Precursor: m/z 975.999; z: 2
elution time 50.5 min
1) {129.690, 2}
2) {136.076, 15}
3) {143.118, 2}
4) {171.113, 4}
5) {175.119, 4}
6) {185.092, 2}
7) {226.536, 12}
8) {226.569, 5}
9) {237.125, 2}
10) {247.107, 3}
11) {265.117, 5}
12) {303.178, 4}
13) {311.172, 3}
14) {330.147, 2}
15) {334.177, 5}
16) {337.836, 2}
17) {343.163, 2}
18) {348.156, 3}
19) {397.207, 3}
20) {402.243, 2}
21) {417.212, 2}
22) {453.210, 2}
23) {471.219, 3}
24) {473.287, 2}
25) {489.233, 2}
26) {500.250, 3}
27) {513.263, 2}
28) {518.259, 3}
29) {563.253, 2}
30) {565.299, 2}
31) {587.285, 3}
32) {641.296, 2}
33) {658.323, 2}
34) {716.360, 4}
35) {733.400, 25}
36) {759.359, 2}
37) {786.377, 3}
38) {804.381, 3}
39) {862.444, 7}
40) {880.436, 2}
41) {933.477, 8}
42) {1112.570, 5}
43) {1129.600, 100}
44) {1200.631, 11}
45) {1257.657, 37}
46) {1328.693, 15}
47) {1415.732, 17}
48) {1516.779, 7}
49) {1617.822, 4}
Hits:
1) AVYTTSAGAPVAEPYAVQR [confident]
Chemical formula: C87H135N23O28
Calculated monoisotopic mass: 1949.9847 Da
Intensity explained: 82%
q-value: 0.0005
Cleavage: one end was not made by the enzyme
Annotated peaks: y1 (175.119), y2 (303.178), y3 (402.243), y4 (473.287), y6 (733.400), y7 (862.444), y8 (933.477), y10 (1129.600), y10++ (565.299), y11 (1200.631), y12 (1257.657), y13 (1328.693), y14 (1415.732), y15 (1516.779), y16 (1617.822), b2 (171.113), b3 (334.177), y10-NH3 (1112.570), b4-H2O (417.212), b5-H2O (518.259), b9-H2O (804.381), a2 (143.118), internal-YT-CO (237.125), internal-YT-H2O (247.107), internal-YT (265.117), internal-PVAE (397.207), Imm-Y (136.076)

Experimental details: This one is from Fomitopsis pinicola. Protein digestion was performed with trypsin. Mass spectrometer: Orbitrap Exploris 480.